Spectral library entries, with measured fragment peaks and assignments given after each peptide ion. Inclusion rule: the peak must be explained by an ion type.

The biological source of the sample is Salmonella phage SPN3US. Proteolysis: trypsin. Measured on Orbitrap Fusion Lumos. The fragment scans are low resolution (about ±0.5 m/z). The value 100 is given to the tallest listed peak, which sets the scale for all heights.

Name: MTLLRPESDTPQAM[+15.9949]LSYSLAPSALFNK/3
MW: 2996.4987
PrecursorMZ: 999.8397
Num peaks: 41
120.13 10 imm. F
136.09 11 imm. Y
147.15 10 y1
215.05 9 b2-18
233.09 19 b2
244.17 9 y2-17
261.12 33 y2
328.16 15 b3-18
346.16 9 b3
391.23 8 y3-17
408.20 31 y3
409.18 9 y3 M+1
504.28 7 y4-17
521.28 16 y4
592.31 12 y5
615.35 30 b5
616.29 10 b5 M+1
685.52 17 b12^2
720.96 31 b13^2
758.41 6 y7-18
759.33 10 y7-17
776.36 100 y7
777.34 40 y7 M+1
785.41 7 b14-18^2
794.55 15 b14^2
841.35 11 b7
842.38 6 b7 M+1
847.39 37 y8
848.36 23 y8 M+1
960.58 18 y9
1043.41 34 b9
1044.42 18 b9 M+1
1047.49 25 y10
1048.47 11 y10 M+1
1127.46 6 b10-17
1144.43 43 b10
1145.39 21 b10 M+1
1210.52 13 y11
1211.51 8 y11 M+1
1297.51 11 y12
1298.44 7 y12 M+1
How sure: very strong, 99%

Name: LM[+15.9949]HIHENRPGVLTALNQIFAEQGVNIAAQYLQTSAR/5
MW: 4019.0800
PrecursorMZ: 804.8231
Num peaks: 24
120.17 30 imm. F
136.15 19 imm. Y
175.08 15 y1
246.11 9 y2
333.23 12 y3
398.22 8 b3
434.25 23 y4
511.29 13 b4
562.29 35 y5
563.28 10 y5 M+1
675.39 40 y6
676.34 14 y6 M+1
793.34 33 b14^2
838.44 35 y7
839.40 17 y7 M+1
850.24 58 b15^2
966.41 27 y8
967.46 13 y8 M+1
971.69 100 b26^3
1027.74 25 b18^2
1037.48 33 y9
1038.46 21 y9 M+1
1108.51 31 y10
1109.53 17 y10 M+1
How sure: very strong, 99%

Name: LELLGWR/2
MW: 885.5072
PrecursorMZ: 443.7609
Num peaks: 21
158.17 3 y1-17
159.13 8 imm. W
175.20 13 y1
215.20 62 a2
243.23 59 b2
344.24 7 y2-17
356.25 8 b3
357.20 1 b3 M+1
361.18 3 y2
401.20 7 y3-17
418.28 42 y3
419.22 2 y3 M+1
514.25 4 y4-17
531.24 45 y4
532.31 2 y4 M+1
627.34 4 y5-17
644.35 100 y5
645.29 6 y5 M+1
755.34 6 y6-18
773.34 35 y6
774.36 2 y6 M+1
How sure: very strong, 99%

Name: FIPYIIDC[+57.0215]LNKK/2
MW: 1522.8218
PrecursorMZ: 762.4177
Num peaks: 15
136.08 43 imm. Y
147.05 25 y1
233.20 100 a2
261.10 69 b2
389.27 20 y3 or y6^2
502.26 22 y4
583.87 13 y9^2
632.32 90 y10^2
662.39 18 y5
777.36 30 y6
890.45 44 y7
1003.55 31 y8
1135.50 12 b9
1166.54 12 y9
1263.55 26 y10
How sure: very strong, 99%

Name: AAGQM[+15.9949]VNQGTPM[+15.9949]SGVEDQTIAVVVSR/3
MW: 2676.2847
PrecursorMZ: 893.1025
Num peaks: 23
143.00 28 b2
175.06 86 y1
200.09 39 b3
262.16 35 y2
310.06 25 b4-18
328.11 33 b4
344.09 29 y3-17
361.12 49 y3
460.19 100 y4
475.17 32 b5
559.28 46 y5
574.27 25 b6
630.31 81 y6
631.29 29 y6 M+1
743.39 54 y7
816.25 33 b8
852.31 47 y16^2
887.01 35 prec-18^3
972.42 36 y9
974.38 36 b10
1087.45 54 y10
1088.46 27 y10 M+1
1216.51 45 y11
How sure: very strong, 99%